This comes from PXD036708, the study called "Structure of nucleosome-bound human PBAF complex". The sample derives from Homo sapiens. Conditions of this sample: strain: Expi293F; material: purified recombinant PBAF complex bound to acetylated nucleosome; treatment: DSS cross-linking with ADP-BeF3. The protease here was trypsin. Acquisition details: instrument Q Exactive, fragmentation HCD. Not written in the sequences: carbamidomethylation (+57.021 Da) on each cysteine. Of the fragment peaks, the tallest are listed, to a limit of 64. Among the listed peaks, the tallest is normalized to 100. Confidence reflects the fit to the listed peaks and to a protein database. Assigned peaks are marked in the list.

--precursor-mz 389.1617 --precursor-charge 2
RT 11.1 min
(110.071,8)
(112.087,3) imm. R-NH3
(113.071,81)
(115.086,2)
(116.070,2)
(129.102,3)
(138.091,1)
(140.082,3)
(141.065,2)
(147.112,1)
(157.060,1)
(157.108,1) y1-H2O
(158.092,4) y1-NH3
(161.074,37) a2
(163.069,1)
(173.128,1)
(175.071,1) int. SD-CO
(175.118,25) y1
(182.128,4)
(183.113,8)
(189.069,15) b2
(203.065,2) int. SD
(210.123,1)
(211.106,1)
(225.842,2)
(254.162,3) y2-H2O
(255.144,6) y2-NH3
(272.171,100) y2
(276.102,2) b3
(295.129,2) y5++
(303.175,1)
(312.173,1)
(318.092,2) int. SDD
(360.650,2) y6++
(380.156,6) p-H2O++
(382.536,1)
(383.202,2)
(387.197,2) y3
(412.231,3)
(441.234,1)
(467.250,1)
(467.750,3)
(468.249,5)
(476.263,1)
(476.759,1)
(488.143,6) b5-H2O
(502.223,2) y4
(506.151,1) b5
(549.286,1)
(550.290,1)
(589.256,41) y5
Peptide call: GMSDDPR
Probability correct: 0.99
Modified residues: none
Monoisotopic mass: 776.3123 Da
Matched intensity: 64%
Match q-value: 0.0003
Taxon: Homo sapiens
Neutral mass: 776.309 Da
Residues whose order the peaks leave open: none